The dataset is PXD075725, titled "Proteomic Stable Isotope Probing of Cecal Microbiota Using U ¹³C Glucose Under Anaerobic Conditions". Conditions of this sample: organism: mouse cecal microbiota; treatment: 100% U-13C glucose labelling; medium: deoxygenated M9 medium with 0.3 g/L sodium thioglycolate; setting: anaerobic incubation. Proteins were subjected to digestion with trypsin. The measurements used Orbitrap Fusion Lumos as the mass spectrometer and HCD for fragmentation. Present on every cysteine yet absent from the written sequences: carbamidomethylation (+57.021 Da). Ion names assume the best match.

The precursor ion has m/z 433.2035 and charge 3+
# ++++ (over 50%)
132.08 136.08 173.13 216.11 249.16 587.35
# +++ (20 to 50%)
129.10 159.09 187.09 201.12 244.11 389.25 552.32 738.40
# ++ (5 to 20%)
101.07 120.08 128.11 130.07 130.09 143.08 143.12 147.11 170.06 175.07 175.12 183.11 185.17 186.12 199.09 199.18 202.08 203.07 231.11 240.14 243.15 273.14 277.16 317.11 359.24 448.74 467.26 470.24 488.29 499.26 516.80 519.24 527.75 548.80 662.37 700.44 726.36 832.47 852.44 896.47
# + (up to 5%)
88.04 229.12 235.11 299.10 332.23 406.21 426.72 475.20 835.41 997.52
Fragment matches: y1 +K (147.11) | y3 +GK (332.23) | y4 +G (389.25) | y5 +Y (552.32) | y6 +W (738.40) | y7 +N (852.44) | y7++ (426.72) | y8++ +S (470.24) | y9++ +D (527.75) | b2 +GW (244.11) | y1-H2O (129.10) | y1-NH3 (130.09) | y7-NH3 (835.41) | y9-NH3++ (519.24) | a2 (216.11) | int GGK (243.15) | int DSN-H2O (299.10) | int DSN (317.11) | int YGGK (406.21) | immonium D (88.04) | immonium Y (136.08) | immonium W (159.09)
Potential peptides:
- GWDSNWYGGKK (confidence 99%)
Modifications: none; Molecular formula: C60H80N16O17; Monoisotopic mass: 1296.5887 Da; Precursor mass error: -0.0 ppm; Measured neutral mass: 1296.589 Da; Residues whose order the peaks leave open: G1-W2, G9-K10